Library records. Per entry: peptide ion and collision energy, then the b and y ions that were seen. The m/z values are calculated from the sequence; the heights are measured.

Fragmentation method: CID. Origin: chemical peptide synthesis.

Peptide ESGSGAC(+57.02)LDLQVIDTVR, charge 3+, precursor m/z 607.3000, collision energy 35
175.119 7 y1
217.082 4 b2
274.103 7 b3
274.187 7 y2
302.177 6 y5^2+
351.711 6 y6^2+
361.135 5 b4
375.235 22 y3
415.740 6 y7^2+
418.157 4 b5
472.282 100 y8^2+
489.194 28 b6
490.262 53 y4
529.796 39 y9^2+
586.338 74 y10^2+
603.346 2 y5
649.225 9 b7
666.353 65 y11^2+
701.872 32 y12^2+
702.414 70 y6
730.382 69 y13^2+
762.309 22 b8
773.898 17 y14^2+
802.409 27 y15^2+
830.473 12 y7
877.336 20 b9
943.557 4 y8
990.420 7 b10
1058.584 3 y9
1118.478 17 b11
1171.668 1 y10
1217.547 8 b12

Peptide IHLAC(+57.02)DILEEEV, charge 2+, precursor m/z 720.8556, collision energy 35
247.129 2 y2
251.150 1 b2
364.234 2 b3
376.171 3 y3
412.210 1 b7^2+
435.271 2 b4
505.214 6 y4
533.273 5 b9^2+
595.302 3 b5
597.795 17 b10^2+
618.298 12 y5
662.316 100 b11^2+
664.314 2 y11^2+
710.329 10 b6
731.382 2 y6
823.413 30 b7
846.409 2 y7
936.497 39 b8
1006.440 2 y8
1065.540 33 b9
1077.477 3 y9
1190.561 1 y10
1194.582 30 b10
1323.625 3 b11
1327.620 1 y11

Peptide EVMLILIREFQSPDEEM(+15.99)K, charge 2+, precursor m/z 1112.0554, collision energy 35
360.159 4 b3
423.191 4 y3
473.243 6 b4
549.323 1 b9^2+
552.233 25 y4
563.740 1 y9^2+
586.327 11 b5
622.857 1 b10^2+
628.261 1 y10^2+
667.260 4 y5
699.411 9 b6
706.312 2 y11^2+
730.403 1 b12^2+
762.854 1 y12^2+
764.313 37 y6
812.495 4 b7
819.396 4 y13^2+
836.442 1 b14^2+
851.345 48 y7
875.938 2 y14^2+
900.964 7 b15^2+
932.480 7 y15^2+
968.596 20 b8
979.404 5 y8
1039.003 2 b17^2+
1047.534 9 y17^2+
1097.639 25 b9
1126.472 7 y9
1244.707 36 b10
1255.515 8 y10
1372.766 100 b11
1411.616 15 y11
1459.798 72 b12
1524.700 10 y12
1556.850 4 b13
1637.784 11 y13
1671.877 52 b14
1750.868 3 y14
1800.920 14 b15
1863.952 1 y15
1929.963 19 b16
1994.993 1 y16